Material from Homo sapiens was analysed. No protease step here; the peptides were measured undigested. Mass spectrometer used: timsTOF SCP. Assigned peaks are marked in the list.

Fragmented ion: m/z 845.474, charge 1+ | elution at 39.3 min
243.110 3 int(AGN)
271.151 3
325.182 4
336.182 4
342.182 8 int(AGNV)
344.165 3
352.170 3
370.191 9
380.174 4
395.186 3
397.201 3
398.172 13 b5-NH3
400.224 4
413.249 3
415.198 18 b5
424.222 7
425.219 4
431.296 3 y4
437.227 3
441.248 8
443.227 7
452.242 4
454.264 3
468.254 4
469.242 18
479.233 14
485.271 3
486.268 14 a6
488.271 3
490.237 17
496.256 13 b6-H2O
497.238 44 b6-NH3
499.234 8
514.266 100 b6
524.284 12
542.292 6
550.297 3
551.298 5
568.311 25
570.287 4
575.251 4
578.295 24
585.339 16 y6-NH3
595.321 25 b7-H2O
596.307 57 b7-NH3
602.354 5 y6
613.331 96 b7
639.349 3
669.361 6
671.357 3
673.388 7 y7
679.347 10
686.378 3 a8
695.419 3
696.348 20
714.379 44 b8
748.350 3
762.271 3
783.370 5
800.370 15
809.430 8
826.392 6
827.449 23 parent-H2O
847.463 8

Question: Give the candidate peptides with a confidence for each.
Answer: {"ATAGNVVTL": 0.85, "NKDGVVTI": 0.15}